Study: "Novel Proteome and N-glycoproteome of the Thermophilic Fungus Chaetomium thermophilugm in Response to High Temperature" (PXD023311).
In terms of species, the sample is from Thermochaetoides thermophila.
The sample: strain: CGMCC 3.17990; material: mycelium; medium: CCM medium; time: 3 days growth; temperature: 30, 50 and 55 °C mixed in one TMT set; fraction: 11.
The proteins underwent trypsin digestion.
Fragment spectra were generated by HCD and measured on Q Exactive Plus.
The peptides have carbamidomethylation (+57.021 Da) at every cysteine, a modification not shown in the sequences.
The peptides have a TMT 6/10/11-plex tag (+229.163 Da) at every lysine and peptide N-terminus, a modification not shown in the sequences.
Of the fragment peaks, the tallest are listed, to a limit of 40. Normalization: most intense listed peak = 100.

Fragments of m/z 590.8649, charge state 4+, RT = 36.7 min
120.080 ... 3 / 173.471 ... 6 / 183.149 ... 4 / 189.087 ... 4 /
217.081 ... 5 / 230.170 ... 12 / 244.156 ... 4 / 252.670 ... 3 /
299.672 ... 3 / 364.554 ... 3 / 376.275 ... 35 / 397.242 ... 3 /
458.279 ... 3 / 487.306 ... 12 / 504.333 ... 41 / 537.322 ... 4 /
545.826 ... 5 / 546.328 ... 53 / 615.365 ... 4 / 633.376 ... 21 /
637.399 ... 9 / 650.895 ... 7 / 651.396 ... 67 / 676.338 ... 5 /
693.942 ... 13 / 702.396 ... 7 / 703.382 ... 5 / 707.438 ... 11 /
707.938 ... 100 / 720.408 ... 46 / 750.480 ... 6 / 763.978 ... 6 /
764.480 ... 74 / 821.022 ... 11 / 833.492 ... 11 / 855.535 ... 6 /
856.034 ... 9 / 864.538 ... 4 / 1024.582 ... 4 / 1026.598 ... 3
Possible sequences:
1. VEFEKPLILLSEQK (99%)
Chemical formula: C102[13C]12H189N20[15N]3O29; Calculated monoisotopic mass: 2359.4335 Da; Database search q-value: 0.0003; Species: Chaetomium thermophilum
Annotation: y1 376.28 | y2 504.33 | y2(2+) 252.67 | y3 633.38 | y4 720.41 | y5 833.49 | b2 458.28 | b5(2+) 546.33 | b7(2+) 651.40 | b8(2+) 707.94 | b9(2+) 764.48 | b10(2+) 821.02 | b11(2+) 864.54 | y2-17 487.31 | y2-17(2+) 244.16 | y3-18 615.37 | y4-18 702.40 | y4-17 703.38 | b5-18(2+) 537.32 | b11-18(2+) 855.54 | internal-SE-28 189.09 | internal-SE 217.08 | imm(F) 120.08 | intact tag 230.17 | b11-18(2+) 13C 856.03